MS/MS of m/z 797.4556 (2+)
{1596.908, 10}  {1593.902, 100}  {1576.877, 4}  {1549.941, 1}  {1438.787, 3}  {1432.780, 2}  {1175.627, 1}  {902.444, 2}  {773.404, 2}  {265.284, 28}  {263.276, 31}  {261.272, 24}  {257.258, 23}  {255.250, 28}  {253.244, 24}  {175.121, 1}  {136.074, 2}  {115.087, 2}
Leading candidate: [TMTpro]-GGPQEEQIK[TMTpro] 0.60
Neutral mass: 1592.897 Da
Labelled peaks: 773.40 = b5 | 902.44 = b6 | 1593.90 = precursor

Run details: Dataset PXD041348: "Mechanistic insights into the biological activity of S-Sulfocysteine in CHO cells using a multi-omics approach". The biological material was derived from Cricetulus griseus. The sample: run type: fraction series; strain: CHO-K1 GS; material: cells; extract: tryptic peptides, high pH reversed-phase fraction; fraction: fraction 1. Digestion: trypsin. Acquisition was done on timsTOF Pro.